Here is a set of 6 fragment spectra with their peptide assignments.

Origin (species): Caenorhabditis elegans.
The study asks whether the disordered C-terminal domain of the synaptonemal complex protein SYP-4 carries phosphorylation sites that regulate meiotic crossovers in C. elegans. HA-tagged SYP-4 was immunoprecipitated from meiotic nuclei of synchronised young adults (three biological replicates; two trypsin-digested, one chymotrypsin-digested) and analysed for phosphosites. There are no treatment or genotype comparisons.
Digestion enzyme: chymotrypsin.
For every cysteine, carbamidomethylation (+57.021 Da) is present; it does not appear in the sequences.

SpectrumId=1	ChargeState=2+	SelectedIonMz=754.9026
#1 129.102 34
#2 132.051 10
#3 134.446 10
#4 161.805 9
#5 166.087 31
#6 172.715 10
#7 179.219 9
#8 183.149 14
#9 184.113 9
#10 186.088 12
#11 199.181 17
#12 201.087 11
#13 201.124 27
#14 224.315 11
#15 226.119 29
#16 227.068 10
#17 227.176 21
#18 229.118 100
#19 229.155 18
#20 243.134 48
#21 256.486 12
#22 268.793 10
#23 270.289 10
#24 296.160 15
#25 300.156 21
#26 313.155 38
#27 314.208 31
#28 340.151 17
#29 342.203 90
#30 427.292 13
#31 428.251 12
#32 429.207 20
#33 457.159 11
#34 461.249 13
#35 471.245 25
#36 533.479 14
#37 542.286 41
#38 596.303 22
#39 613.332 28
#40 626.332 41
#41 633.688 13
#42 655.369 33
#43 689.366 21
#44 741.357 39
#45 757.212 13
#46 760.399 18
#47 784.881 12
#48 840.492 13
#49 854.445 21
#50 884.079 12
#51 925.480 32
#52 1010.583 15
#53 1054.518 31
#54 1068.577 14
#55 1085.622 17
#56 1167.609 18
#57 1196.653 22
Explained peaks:
  229.118 b2
  342.203 b3
  243.134 int LE
  626.332 y5
  741.357 y6
  313.155 y2
  655.369 b6
  925.480 y8
  314.208 a3
  166.087 y1
  1054.518 y9
  201.124 a2
  471.245 int DILE
  1196.653 b11
  854.445 y7
  227.176 int IL
  300.156 int AID
  429.207 int DKGQ
  1167.609 y10
  199.181 int IL-CO
  461.249 int KGQF
  186.088 int GQ
  428.251 int AIDK
  201.087 int EA
Proposed peptides:
1) LDILEAIDKGQFF (prob. 0.99)
Formula: C71H109N15O21 | Share of listed intensity explained: 59% | Observed mass: 1507.791 Da | Residues whose order the peaks leave open: L1-D2, K9-Q11

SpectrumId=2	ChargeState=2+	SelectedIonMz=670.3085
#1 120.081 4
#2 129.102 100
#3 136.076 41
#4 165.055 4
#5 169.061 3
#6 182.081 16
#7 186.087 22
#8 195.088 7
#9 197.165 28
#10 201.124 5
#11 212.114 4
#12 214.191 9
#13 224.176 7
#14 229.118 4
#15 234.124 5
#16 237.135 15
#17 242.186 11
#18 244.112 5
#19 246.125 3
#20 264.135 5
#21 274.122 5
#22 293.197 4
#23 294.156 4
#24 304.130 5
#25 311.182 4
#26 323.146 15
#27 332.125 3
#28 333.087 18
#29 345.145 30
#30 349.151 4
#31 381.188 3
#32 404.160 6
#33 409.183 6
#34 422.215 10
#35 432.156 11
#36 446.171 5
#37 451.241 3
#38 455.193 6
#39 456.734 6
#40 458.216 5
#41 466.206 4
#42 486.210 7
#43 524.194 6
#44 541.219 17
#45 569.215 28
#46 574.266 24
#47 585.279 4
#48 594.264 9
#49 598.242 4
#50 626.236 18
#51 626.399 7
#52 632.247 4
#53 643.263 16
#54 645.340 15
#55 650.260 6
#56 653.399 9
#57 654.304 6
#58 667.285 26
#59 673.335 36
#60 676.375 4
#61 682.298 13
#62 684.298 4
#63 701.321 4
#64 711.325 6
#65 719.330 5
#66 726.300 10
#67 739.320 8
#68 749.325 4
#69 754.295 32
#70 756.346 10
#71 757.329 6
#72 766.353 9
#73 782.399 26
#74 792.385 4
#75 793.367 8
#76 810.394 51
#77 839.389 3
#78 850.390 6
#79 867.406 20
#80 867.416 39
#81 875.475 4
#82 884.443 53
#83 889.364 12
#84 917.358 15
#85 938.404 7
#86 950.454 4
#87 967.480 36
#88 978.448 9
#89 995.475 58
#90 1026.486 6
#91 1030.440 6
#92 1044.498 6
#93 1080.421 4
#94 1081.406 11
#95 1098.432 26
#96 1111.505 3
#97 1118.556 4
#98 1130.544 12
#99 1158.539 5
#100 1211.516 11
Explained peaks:
  995.475 b9
  810.394 b7
  136.076 Imm-Y
  867.416 b8
  967.480 a9
  673.335 b6
  345.145 y2
  782.399 a7
  1098.432 y9
  667.285 y5
  574.266 b5
  333.087 int CGD
  182.081 y1
  645.340 a6
  323.146 int HGQ
  1130.544 a10
  1211.516 y10
  432.156 int CGDV
  1081.406 y9-NH3
  242.186 b2
  422.215 int VHGQ
  978.448 b9-NH3
  214.191 a2
  766.353 y6
  793.367 b7-NH3
  224.176 b2-H2O
  938.404 y8
  486.210 int HGQY
  850.390 b8-NH3
  409.183 int GDVH
  650.260 y5-NH3
  455.193 y3-H2O
  446.171 int ICGD
  1158.539 b10
  792.385 b7-H2O
  349.151 int GQY
  749.325 y6-NH3
  1080.421 y9-H2O
  294.156 int VHG
Proposed peptides:
1) KICGDVHGQYY (prob. 0.99)
Formula: C59H86N16O18S | Share of listed intensity explained: 50% | Observed mass: 1338.602 Da | Residues whose order the peaks leave open: G4-D5

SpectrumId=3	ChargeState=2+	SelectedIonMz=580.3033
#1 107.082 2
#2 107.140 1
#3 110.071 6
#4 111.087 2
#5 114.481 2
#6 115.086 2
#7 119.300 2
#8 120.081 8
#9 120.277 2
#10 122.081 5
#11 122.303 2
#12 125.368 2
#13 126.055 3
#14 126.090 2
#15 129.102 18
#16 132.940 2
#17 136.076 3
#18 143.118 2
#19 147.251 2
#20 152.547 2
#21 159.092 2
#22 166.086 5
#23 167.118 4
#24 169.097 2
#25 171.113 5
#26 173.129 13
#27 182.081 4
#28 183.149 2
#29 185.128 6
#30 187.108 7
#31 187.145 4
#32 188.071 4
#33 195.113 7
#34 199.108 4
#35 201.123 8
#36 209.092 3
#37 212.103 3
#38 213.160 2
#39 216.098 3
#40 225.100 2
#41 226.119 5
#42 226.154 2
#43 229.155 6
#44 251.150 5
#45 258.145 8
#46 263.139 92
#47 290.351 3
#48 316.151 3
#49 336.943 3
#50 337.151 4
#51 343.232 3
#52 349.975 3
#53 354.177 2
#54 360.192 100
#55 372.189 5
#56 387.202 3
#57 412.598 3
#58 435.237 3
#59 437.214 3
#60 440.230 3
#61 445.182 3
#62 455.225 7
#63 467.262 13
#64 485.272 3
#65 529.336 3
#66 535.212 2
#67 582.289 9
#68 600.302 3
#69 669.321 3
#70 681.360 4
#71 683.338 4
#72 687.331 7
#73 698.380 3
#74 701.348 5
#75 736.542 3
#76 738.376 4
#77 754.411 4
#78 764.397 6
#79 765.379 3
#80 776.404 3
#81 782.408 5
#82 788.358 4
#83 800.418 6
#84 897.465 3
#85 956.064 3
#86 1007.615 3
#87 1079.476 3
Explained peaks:
  360.192 y3
  263.139 y2
  173.129 int VT-CO
  467.262 b4-H2O
  582.289 b5-H2O
  120.081 Imm-F
  201.123 int VT
  195.113 int PP
  800.418 b7
  171.113 int TP-CO
  782.408 b7-H2O
  372.189 b3
  166.086 y1
  167.118 int PP-CO
  199.108 int TP
  681.360 b6-H2O
  600.302 b5
  485.272 b4
  216.098 a2
  897.465 b8
  440.230 b8-H2O(2+)
  316.151 int DVT
  354.177 b3-H2O
Proposed peptides:
1) ENKIDVTPPF (prob. 0.95)
Formula: C53H82N12O17 | Share of listed intensity explained: 58% | Observed mass: 1158.592 Da | Residues whose order the peaks leave open: E1-K3, V6-T7

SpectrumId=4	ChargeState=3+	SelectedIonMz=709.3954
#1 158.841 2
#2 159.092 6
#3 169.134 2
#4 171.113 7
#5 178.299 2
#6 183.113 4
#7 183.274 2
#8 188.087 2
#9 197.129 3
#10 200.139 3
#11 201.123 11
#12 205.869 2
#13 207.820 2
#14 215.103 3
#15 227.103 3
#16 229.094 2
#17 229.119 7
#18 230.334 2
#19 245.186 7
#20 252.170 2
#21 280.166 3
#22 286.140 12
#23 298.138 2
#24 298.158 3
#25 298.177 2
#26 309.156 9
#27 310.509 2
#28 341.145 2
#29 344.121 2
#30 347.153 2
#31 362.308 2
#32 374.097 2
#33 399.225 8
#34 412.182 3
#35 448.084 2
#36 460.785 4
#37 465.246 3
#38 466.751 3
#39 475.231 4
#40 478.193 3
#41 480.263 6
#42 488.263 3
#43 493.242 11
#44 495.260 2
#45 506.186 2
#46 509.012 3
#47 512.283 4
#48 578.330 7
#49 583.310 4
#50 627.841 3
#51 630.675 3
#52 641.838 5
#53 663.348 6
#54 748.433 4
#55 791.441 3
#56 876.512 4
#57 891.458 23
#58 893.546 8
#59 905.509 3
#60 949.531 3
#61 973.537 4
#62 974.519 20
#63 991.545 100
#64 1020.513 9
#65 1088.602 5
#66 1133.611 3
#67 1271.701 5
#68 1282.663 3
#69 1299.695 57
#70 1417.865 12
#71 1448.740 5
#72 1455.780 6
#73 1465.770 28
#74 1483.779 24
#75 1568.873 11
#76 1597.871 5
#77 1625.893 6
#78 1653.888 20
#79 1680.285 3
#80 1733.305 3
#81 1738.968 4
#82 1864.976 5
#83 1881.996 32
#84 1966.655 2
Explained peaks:
  991.545 b8
  1299.695 b11
  1881.996 b17
  1465.770 b13-H2O
  1483.779 b13
  1653.888 b15
  974.519 b8-NH3
  286.140 int GID
  201.123 int SI
  493.242 int PPNPS
  309.156 int PPN
  399.225 int IGID
  229.119 int ID
  245.186 y2
  171.113 int IG
  1625.893 a15
  1455.780 a13
  1864.976 b17-NH3
  1271.701 a11
  641.838 b11-NH3(2+)
  1088.602 b9
  973.537 b8-H2O
  183.113 int SI-H2O
  583.310 int PSIGID
  876.512 b7
  280.166 int PSI-H2O
  1282.663 b11-NH3
  298.177 int PSI
  341.145 int PQD
Proposed peptides:
1) RQLPRPQDPPNPSIGIDLL (prob. 0.90)
Formula: C94H156N28O28 | Share of listed intensity explained: 65% | Observed mass: 2125.164 Da | Residues whose order the peaks leave open: R1-Q7, P10-N11, P12-S13, I14-G15, I16-D17

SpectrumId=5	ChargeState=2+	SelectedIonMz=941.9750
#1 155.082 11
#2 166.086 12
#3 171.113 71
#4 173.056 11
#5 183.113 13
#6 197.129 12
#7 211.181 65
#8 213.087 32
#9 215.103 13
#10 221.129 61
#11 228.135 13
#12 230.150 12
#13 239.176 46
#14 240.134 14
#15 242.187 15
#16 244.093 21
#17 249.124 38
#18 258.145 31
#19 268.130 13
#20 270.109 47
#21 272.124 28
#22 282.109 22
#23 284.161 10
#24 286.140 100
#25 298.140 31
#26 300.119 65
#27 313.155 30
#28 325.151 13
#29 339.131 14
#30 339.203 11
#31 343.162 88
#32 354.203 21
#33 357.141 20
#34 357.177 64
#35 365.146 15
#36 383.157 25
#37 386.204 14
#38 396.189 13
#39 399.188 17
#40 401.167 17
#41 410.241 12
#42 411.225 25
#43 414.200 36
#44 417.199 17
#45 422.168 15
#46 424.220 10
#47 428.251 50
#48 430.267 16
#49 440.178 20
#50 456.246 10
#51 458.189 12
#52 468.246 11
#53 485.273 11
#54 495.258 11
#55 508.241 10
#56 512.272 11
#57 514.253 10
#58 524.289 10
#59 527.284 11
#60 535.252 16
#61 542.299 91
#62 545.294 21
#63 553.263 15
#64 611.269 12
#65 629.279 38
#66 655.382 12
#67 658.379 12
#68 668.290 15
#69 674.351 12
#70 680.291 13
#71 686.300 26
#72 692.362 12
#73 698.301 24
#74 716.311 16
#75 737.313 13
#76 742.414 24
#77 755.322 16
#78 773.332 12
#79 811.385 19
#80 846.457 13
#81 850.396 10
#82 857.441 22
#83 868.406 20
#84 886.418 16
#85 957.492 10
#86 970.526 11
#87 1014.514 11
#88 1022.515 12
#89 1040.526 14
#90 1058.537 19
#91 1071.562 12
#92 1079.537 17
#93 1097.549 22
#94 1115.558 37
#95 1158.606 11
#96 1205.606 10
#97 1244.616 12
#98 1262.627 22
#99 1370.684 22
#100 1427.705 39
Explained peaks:
  286.140 b3
  542.299 y4
  343.162 b4
  171.113 b2
  300.119 int PDS
  428.251 a5
  270.109 int GPD
  1427.705 y13
  629.279 int PDSTID
  414.200 y3
  258.145 a3
  313.155 y2
  272.124 int VDG
  742.414 y6
  857.441 y7
  282.109 int PDS-H2O
  1370.684 y12
  357.141 int GPDS
  417.199 int DSTI
  401.167 int PDST
  430.267 int SIKT
  396.189 y3-H2O
  268.130 b3-H2O
  228.135 int GLG
  325.151 b4-H2O
  655.382 y5
  166.086 y1
  495.258 b6-H2O
  527.284 y9-H2O(2+)
  970.526 y8
  1158.606 y10
  524.289 y4-H2O
  514.253 int PDSTI
  456.246 b5
Proposed peptides:
1) AVDGLGPDSTIDSIKTFF (prob. 0.99)
Formula: C85H131N19O29 | Share of listed intensity explained: 45% | Observed mass: 1881.935 Da | Residues whose order the peaks leave open: A1-V2, P7-D8, S9-T10

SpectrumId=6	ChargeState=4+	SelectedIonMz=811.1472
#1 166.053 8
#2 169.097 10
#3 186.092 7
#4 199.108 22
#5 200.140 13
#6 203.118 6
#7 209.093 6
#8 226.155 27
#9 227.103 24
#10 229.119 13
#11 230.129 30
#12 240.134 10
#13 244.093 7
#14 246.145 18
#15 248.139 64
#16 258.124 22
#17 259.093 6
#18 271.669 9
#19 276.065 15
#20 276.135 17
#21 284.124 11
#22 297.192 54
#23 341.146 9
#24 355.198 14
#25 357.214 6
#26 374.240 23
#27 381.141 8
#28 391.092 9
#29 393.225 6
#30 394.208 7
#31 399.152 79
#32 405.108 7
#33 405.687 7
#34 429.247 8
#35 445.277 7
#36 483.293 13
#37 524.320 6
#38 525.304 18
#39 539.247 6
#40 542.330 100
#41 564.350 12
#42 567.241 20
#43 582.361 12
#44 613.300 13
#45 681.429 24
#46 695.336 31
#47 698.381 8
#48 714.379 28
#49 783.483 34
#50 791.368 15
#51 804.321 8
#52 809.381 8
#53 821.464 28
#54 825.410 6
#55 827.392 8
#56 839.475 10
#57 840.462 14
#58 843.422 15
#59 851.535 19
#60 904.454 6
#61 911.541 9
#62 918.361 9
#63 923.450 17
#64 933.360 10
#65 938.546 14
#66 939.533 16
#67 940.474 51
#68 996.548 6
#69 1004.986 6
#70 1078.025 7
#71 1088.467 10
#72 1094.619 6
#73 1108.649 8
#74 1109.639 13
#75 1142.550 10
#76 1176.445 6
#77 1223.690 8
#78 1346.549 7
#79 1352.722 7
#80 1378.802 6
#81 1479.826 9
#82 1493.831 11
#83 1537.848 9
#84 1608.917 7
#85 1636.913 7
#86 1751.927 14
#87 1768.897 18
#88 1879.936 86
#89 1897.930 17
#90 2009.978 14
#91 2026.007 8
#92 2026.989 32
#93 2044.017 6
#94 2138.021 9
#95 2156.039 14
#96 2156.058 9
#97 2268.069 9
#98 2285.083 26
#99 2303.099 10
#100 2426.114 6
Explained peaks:
  542.330 y5
  399.152 int PEGD
  248.139 a2
  297.192 int PAK
  940.474 y9
  2026.989 b18-NH3
  714.379 y7
  226.155 int PK
  2285.083 b20-NH3
  681.429 int PKEKVV
  227.103 int EP
  374.240 y3
  199.108 int EP-CO
  258.124 b2-H2O
  567.241 int PEGDPA
  525.304 y5-NH3
  246.145 y2
  276.135 b2
  923.450 y9-NH3
  939.533 b8-NH3
  843.422 y8
  276.065 int DC
  1751.927 b16-NH3
  2156.039 b19-NH3
  840.462 b7-NH3
  355.198 int PKE
  938.546 b8-H2O
  229.119 y2-NH3
  1109.639 b10-NH3
  483.293 int PKEK
  613.300 b5-NH3
  200.140 int AK
  582.361 int PKEKV
  284.124 int PEG
  839.475 b7-H2O
  169.097 int PA
  1142.550 b20-H2O(2+)
  391.092 int DCD
  1479.826 b13-H2O
  271.669 y5(2+)
  341.146 int GDPA
  1537.848 b14-NH3
  1108.649 b10-H2O
  2026.007 b18-H2O
  429.247 b7(2+)
  1223.690 b11-NH3
  1352.722 b12-NH3
  445.277 y4
  244.093 int NE
  405.108 int CDE
  1078.025 b19-H2O(2+)
  1636.913 b15-NH3
  209.093 int EP-H2O
  357.214 y3-NH3
  825.410 y8-H2O
  2044.017 b18
  996.548 b9-NH3
  259.093 int EE
Proposed peptides:
1) QFPKEKVVGINEKGVDCDEEPEGDPAKNL (prob. 0.90)
Formula: C139H221N37O50S | Share of listed intensity explained: 66% | Observed mass: 3240.560 Da | Residues whose order the peaks leave open: Q1-F2, P3-V7, V8-D18, G23-D24, N28-L29